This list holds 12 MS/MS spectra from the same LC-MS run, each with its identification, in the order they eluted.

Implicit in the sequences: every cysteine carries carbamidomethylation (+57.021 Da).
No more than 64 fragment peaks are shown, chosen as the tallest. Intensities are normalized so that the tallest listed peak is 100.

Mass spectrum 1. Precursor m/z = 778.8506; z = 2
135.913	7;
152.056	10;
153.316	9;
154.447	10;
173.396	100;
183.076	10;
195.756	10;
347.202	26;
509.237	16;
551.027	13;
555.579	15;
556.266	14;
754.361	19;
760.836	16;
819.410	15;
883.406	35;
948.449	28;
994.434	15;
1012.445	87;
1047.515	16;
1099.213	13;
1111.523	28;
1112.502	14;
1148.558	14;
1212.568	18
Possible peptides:
#1 EAGSTVEEM[+15.9949]M[+15.9949]IATR [0.90]
Bonds covered: 6 of 13
Protein: Glutamyl-tRNA(Gln) amidotransferase subunit A (gatA1, A0A0D8FW34)
Position in protein: 334-347
Protein's organism: Ferrimicrobium acidiphilum
Residues whose order the peaks leave open: E1-S4, M9-I11, A12-R14
Assignments: {"183.076": "b2-18", "347.202": "y3", "556.266": "y9^2", "754.361": "y6", "819.410": "y7-64", "883.406": "y7", "948.449": "y8-64", "994.434": "y8-18", "1012.445": "y8", "1047.515": "y9-64", "1111.523": "y9", "1212.568": "y10"}

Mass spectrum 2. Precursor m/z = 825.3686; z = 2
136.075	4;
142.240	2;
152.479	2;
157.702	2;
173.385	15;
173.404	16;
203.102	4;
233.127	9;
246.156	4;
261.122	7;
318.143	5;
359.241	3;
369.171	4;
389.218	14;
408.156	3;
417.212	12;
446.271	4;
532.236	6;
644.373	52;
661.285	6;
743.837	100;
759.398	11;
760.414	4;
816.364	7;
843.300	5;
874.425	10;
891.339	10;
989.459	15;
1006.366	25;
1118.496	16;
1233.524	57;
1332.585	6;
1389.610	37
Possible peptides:
#1 YPGVDEDDDPTSIAR [0.99]
Bonds covered: 12 of 14
Protein: Dihydroorotase (pyrC, A0A0D8FVS4)
Position in protein: 64-78
Protein's organism: Ferrimicrobium acidiphilum
Residues whose order the peaks leave open: P10-T11, A14-R15
Assignments: {"136.075": "immonium Y", "233.127": "a2", "246.156": "y2", "261.122": "b2", "318.143": "b3", "359.241": "y3", "389.218": "a4", "417.212": "b4", "446.271": "y4", "532.236": "b5", "644.373": "y6", "661.285": "b6", "743.837": "y14^2", "759.398": "y7", "816.364": "p-18^2", "874.425": "y8", "891.339": "b8", "989.459": "y9", "1006.366": "b9", "1118.496": "y10", "1233.524": "y11", "1332.585": "y12", "1389.610": "y13"}

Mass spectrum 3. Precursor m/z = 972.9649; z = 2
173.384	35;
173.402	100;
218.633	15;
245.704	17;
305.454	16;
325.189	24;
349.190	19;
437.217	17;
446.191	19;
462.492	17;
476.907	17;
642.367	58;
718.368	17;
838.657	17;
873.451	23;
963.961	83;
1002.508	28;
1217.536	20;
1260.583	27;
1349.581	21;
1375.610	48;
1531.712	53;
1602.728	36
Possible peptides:
#1 QTLAGVDEEESGSPPVMAK [0.90]
Bonds covered: 8 of 18
Protein: Chromosome-partitioning protein Spo0J (spo0C, A0A0D8FU15)
Position in protein: 217-235
Protein's organism: Ferrimicrobium acidiphilum
Residues whose order the peaks leave open: Q1-L3, G5-V6, S11-S13, P14-V16, M17-K19
Assignments: {"325.189": "b3-18", "349.190": "y3", "642.367": "y6", "873.451": "y9", "963.961": "p-18^2", "1002.508": "y10", "1260.583": "y12", "1375.610": "y13", "1531.712": "y15", "1602.728": "y16"}

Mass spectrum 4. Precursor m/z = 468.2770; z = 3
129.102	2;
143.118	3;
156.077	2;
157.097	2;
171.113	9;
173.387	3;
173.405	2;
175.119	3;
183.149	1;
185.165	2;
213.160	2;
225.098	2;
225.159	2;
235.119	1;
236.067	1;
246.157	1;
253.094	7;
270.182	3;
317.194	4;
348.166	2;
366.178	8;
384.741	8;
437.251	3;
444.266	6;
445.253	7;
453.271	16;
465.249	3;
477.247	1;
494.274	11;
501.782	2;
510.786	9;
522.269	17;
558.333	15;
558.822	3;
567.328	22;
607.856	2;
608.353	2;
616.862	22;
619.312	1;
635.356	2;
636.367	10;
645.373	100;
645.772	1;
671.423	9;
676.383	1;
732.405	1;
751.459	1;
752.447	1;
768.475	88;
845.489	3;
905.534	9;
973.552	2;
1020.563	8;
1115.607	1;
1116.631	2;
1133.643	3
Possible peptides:
#1 IGVLDHPLLQAAR [0.99]
Bonds covered: 12 of 12
Protein: 6-aminohexanoate-cyclic-dimer hydrolase (nylA1, A0A0D8FVF4)
Position in protein: 258-270
Protein's organism: Ferrimicrobium acidiphilum
Residues whose order the peaks leave open: none
Assignments: {"129.102": "GV-28 internal", "143.118": "a2", "157.097": "GV internal", "171.113": "b2", "175.119": "y1", "185.165": "VL-28 internal", "213.160": "VL internal", "225.098": "DH-28 internal", "235.119": "HP internal", "246.157": "y2", "253.094": "DH internal", "270.182": "b3", "317.194": "y3", "366.178": "LDH internal", "384.741": "y7^2", "445.253": "y4", "453.271": "y8^2", "465.249": "VLDH internal", "501.782": "y9-18^2", "510.786": "y9^2", "558.333": "y5", "567.328": "y10^2", "607.856": "y11-18^2", "608.353": "y11-17^2", "616.862": "y11^2", "635.356": "b6", "636.367": "y12-18^2", "645.373": "y12^2", "671.423": "y6", "732.405": "b7", "768.475": "y7", "845.489": "b8", "905.534": "y8", "1020.563": "y9", "1133.643": "y10"}

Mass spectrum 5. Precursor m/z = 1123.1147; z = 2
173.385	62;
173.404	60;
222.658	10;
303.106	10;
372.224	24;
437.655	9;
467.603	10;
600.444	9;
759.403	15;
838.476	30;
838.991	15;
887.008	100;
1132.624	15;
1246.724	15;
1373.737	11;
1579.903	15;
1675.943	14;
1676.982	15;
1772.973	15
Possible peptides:
#1 TLEEPPPHVIFILATTNPQK [0.90]
Bonds covered: 6 of 19
Protein: DNA polymerase III subunit gamma/tau (dnaX2, A0A0D8FWC9)
Position in protein: 143-162
Protein's organism: Ferrimicrobium acidiphilum
Residues whose order the peaks leave open: T1-E4, P6-I10, F11-I12, A14-N17, P18-K20
Assignments: {"372.224": "y3", "759.403": "y7", "838.476": "y15^2", "887.008": "y16^2", "1132.624": "y10", "1373.737": "b12", "1675.943": "y15", "1772.973": "y16"}

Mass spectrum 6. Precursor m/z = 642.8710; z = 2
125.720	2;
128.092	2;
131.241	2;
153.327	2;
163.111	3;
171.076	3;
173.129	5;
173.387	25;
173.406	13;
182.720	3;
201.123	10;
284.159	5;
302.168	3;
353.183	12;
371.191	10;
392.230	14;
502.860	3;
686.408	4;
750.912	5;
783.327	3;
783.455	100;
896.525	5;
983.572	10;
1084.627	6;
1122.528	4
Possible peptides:
#1 SLTSIPPIMGLR [0.90]
Bonds covered: 5 of 11
Protein: Imidazolonepropionase (hutI, A0A0D8FUI9)
Position in protein: 292-303
Protein's organism: Ferrimicrobium acidiphilum
Residues whose order the peaks leave open: S1-L2, P7-R12
Assignments: {"173.129": "a2", "201.123": "b2", "284.159": "b3-18", "302.168": "b3", "371.191": "b4-18", "392.230": "y7^2", "686.408": "y6", "783.455": "y7", "896.525": "y8", "983.572": "y9", "1084.627": "y10"}

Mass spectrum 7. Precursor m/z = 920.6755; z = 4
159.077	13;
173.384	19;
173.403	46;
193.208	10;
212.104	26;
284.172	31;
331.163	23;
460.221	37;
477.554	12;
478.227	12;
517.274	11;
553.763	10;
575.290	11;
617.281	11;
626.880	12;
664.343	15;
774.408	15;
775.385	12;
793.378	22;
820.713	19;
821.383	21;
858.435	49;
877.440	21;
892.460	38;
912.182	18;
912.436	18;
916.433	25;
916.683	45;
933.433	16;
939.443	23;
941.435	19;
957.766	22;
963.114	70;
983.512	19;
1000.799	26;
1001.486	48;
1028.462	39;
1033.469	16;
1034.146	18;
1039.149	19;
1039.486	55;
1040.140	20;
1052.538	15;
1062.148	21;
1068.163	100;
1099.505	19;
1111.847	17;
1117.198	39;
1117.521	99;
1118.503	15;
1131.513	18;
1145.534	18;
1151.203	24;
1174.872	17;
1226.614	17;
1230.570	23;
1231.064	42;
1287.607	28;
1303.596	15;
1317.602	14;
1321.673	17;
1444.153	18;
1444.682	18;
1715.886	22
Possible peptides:
#1 GTATFSDIANEISINHGYWLGDAFASGGSHGFDHK [0.90]
Bonds covered: 14 of 34
Protein: NAD-specific glutamate dehydrogenase (gdhB, A0A0D8FYP6)
Position in protein: 889-923
Protein's organism: Ferrimicrobium acidiphilum
Residues whose order the peaks leave open: G1-T2, A3-T4, N10-I12, S13-W19, L20-D22, A23-F24, G27-D33, H34-K35
Assignments: {"159.077": "b2", "212.104": "b3-18", "284.172": "y2", "331.163": "b4", "460.221": "b5-18", "478.227": "b5", "793.378": "b8", "820.713": "y23^3", "916.433": "p-17^4", "916.683": "p-17^4+i", "939.443": "y26^3", "941.435": "y9", "963.114": "y27^3", "1000.799": "y28^3", "1028.462": "y10", "1039.149": "y29^3", "1039.486": "b19^2", "1068.163": "y30^3", "1099.505": "y11", "1117.198": "y31^3", "1230.570": "y23^2", "1231.064": "y23^2+i", "1317.602": "y13", "1444.153": "y27^2"}
Probably co-isolated: GRPVASPSLAVSSTGEWALVPLAGGNSQVVEFSPTGR, charge 4, m/z 920.98; its peaks: y5 517.274, y6 664.343, y8 892.460, y17 1715.886

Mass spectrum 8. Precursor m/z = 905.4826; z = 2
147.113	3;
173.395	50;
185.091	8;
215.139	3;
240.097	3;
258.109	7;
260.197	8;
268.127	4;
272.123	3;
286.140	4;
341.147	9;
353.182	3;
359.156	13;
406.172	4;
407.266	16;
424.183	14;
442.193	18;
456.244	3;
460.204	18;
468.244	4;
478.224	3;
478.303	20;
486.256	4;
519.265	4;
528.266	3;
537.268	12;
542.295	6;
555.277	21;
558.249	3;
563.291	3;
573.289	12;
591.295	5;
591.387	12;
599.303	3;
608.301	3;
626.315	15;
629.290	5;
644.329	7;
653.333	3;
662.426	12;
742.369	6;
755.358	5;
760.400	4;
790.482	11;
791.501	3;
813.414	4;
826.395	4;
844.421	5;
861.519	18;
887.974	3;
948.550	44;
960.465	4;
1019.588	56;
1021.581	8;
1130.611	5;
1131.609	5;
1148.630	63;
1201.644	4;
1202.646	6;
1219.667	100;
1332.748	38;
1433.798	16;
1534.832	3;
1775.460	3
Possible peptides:
#1 SSTTTLAEASAQALAFLK [0.99]
Bonds covered: 14 of 17
Protein: Oligoribonuclease (orn, A0A0D8FRZ3)
Position in protein: 85-102
Protein's organism: Ferrimicrobium acidiphilum
Residues whose order the peaks leave open: S1-T4
Assignments: {"147.113": "y1", "215.139": "TL internal", "258.109": "b3-18", "260.197": "y2", "272.123": "AEA internal", "359.156": "b4-18", "407.266": "y3", "460.204": "b5-18", "478.303": "y4", "573.289": "b6-18", "591.295": "b6", "591.387": "y5", "644.329": "b7-18", "662.426": "y6", "790.482": "y7", "861.519": "y8", "948.550": "y9", "1019.588": "y10", "1130.611": "y11-18", "1131.609": "y11-17", "1148.630": "y11", "1202.646": "y12-17", "1219.667": "y12", "1332.748": "y13", "1433.798": "y14"}

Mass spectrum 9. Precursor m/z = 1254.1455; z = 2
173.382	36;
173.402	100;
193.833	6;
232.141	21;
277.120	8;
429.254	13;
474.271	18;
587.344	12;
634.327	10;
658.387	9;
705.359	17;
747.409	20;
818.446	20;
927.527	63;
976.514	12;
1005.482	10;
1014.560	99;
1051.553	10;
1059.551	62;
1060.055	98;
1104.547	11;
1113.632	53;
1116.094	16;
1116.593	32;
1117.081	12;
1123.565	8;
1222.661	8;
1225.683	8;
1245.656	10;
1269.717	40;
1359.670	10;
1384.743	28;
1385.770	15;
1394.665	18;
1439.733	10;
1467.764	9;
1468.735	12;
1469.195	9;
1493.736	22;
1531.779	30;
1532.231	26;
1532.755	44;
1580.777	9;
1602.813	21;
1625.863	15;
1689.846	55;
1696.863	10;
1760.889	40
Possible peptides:
#1 FELPFLASAM[+15.9949]DGVVSPATAIEIGR [0.99]
Bonds covered: 16 of 23
Protein: Putative oxidoreductase (FEAC_05060, A0A0D8FWX2)
Position in protein: 46-69
Protein's organism: Ferrimicrobium acidiphilum
Residues whose order the peaks leave open: F1-E2, P4-F5, G12-V13, P16-T18, E21-I22, G23-R24
Assignments: {"232.141": "y2", "277.120": "b2", "429.254": "PFLA internal", "474.271": "y4", "587.344": "y5", "634.327": "b5", "658.387": "y6", "747.409": "b6", "818.446": "b7", "927.527": "y9", "976.514": "b9", "1014.560": "y10", "1059.551": "y21^2", "1060.055": "y21^2+i", "1113.632": "y11", "1116.094": "y22^2", "1116.593": "y22^2+i", "1123.565": "b10", "1269.717": "y13", "1384.743": "y14", "1394.665": "b13", "1493.736": "b14", "1531.779": "y15", "1580.777": "b15", "1602.813": "y16", "1689.846": "y17", "1760.889": "y18"}

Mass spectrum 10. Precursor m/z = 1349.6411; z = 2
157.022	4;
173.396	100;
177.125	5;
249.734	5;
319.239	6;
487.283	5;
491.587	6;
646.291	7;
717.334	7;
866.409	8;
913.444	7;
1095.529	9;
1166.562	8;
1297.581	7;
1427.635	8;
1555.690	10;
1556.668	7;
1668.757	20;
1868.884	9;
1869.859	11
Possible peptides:
#1 ADSGMIAALTVLEEMATQGSSLSEMR [0.90]
Bonds covered: 9 of 25
Protein: Phosphomannomutase/phosphoglucomutase (algC, A0A0D8FVV0)
Position in protein: 334-359
Protein's organism: Ferrimicrobium acidiphilum
Residues whose order the peaks leave open: A1-A7, T10-V11, T17-Q18, G19-R26
Assignments: {"646.291": "b7", "717.334": "b8", "866.409": "y8", "913.444": "b10-18", "1095.529": "y10", "1166.562": "y11", "1297.581": "y12", "1555.690": "y14", "1668.757": "y15", "1868.884": "y17"}

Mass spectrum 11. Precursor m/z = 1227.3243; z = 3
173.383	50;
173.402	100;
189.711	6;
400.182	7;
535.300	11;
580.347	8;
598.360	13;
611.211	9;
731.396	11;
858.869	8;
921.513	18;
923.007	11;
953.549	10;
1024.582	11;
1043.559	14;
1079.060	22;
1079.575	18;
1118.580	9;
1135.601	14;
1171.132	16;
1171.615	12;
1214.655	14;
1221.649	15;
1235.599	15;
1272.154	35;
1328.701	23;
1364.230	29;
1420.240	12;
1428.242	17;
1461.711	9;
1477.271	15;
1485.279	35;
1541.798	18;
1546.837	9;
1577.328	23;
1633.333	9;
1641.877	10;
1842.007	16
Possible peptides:
#1 LTIAQALNQALDSALAEDPAVIILGEDVGKDGGVFR [0.90]
Bonds covered: 16 of 35
Protein: Pyruvate dehydrogenase E1 component subunit beta (pdhB, A0A0D8FUC0)
Position in protein: 4-39
Protein's organism: Ferrimicrobium acidiphilum
Residues whose order the peaks leave open: L1-Q5, E17-D18, P19-I22, G25-D31, G32-R36
Assignments: {"535.300": "y5", "580.347": "b6-18", "598.360": "b6", "731.396": "y14^2", "921.513": "y18^2", "953.549": "b9", "1024.582": "b10", "1043.559": "y20^2", "1079.060": "y21^2", "1135.601": "y22^2", "1171.132": "y23^2", "1214.655": "y24^2", "1221.649": "p-17^3", "1235.599": "y12", "1272.154": "y25^2", "1328.701": "y26^2", "1364.230": "y27^2", "1428.242": "y28^2", "1485.279": "y29^2", "1541.798": "y30^2", "1577.328": "y31^2", "1842.007": "y18"}

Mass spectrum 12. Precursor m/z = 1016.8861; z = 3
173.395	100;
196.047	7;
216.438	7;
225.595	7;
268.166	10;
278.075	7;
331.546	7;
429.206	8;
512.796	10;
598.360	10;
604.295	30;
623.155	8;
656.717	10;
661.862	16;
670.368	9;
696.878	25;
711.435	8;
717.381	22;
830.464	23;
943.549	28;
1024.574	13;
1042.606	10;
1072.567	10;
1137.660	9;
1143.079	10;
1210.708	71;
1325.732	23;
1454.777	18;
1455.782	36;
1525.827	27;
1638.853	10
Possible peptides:
#1 LTIAQALNQALDSALAEDPAVIILGEDVGK [0.90]
Bonds covered: 13 of 29
Protein: Pyruvate dehydrogenase E1 component subunit beta (pdhB, A0A0D8FUC0)
Position in protein: 4-33
Protein's organism: Ferrimicrobium acidiphilum
Residues whose order the peaks leave open: L1-A6, N8-A10, D12-L15, P19-A20, G25-K30
Assignments: {"268.166": "PAV internal", "598.360": "b6", "604.295": "y6", "711.435": "b7", "717.381": "y7", "830.464": "y8", "943.549": "y9", "1024.574": "b10", "1042.606": "y10", "1137.660": "b11", "1210.708": "y12", "1325.732": "y13", "1454.777": "y14", "1525.827": "y15"}

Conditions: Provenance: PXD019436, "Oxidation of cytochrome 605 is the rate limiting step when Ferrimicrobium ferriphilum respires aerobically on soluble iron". Sample species: Ferrimicrobium acidiphilum DSM 19497. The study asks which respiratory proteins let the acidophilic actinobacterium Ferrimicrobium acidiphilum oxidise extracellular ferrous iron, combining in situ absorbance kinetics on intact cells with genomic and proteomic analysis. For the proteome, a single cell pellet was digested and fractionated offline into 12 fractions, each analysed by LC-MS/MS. Sample details: run type: fraction series; strain: DSM 19497; material: cells; fraction: basic reverse phase fraction 03. Digestion: trypsin. Tandem mass spectra were obtained on Orbitrap Fusion by means of HCD fragmentation.